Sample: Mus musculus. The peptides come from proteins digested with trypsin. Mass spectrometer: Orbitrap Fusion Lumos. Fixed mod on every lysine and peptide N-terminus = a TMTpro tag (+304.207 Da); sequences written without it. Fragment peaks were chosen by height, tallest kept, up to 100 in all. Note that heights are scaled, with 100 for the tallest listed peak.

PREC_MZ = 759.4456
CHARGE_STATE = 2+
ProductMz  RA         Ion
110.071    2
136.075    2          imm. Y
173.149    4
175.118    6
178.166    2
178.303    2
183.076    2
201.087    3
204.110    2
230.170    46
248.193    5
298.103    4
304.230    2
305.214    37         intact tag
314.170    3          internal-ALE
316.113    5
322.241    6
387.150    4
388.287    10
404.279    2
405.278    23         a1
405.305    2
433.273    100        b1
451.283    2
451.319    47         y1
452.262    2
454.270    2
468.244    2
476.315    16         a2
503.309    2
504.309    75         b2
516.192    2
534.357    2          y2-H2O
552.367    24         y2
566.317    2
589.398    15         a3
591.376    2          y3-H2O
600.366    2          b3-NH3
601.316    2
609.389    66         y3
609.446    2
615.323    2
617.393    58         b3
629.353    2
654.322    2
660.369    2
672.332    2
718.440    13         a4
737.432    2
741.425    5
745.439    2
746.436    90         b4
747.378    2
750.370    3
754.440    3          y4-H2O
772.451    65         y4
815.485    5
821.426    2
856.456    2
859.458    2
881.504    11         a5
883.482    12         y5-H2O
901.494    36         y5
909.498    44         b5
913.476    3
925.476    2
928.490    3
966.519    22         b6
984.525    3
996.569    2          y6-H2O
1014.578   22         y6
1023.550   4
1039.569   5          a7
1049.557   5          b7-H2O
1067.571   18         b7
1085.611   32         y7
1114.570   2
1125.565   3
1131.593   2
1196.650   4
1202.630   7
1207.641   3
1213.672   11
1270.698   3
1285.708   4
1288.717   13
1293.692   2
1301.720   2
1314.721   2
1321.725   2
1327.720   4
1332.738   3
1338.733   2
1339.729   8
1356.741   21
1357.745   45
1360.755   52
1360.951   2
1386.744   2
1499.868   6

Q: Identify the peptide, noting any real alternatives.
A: QALEYGTK
Match probability: 0.99
Runners-up: nothing close

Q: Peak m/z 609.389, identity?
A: That's y3 at m/z 609.389, in other words the last 3 residues (GTK), charge 1+.

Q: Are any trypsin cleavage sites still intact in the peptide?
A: There are none.